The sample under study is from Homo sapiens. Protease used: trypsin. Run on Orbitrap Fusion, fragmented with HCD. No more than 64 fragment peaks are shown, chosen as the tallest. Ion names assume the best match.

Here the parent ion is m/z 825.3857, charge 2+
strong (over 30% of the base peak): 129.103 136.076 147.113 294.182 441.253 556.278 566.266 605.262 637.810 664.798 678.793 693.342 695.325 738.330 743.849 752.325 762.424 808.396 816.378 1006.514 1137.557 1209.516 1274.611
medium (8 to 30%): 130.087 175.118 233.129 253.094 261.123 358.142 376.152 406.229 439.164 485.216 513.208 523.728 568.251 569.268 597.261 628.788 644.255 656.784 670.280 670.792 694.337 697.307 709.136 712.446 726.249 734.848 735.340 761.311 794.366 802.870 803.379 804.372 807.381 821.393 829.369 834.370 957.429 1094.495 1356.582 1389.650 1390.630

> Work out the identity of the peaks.
- 129.103: y1-H2O
- 130.087: y1-NH3
- 136.076: immonium Y
- 147.113: y1
- 233.129: a2
- 253.094: internal DH
- 261.123: b2
- 294.182: y2
- 358.142: b3-H2O
- 376.152: b3
- 441.253: y3
- 485.216: a4
- 513.208: b4
- 556.278: y4
- 566.266: internal K[Carbamidomethyl]QHD
- 605.262: b9++
- 637.810: y9++
- 644.255: b5
- 670.280: b10-NH3++
- 678.793: b10++
- 693.342: y5
- 695.325: y10++
- 734.848: y11-H2O++
- 735.340: y11-NH3++
- 743.849: y11++
- 752.325: b11++
- 794.366: internal PDHMK[Carbamidomethyl]Q
- 803.379: y6-H2O
- 804.372: y6-NH3
- 816.378: precursor-H2O++
- 821.393: y6
- 829.369: b6
- 957.429: b7
- 1006.514: y7
- 1094.495: b8
- 1137.557: y8
- 1209.516: b9
- 1274.611: y9
- 1356.582: b10
- 1389.650: y10

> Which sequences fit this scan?
YPDHMK[Carbamidomethyl]QHDFFK - 0.90

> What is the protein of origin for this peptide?
Green fluorescent protein (GFP, P42212, Aequorea victoria), residues 74 to 85.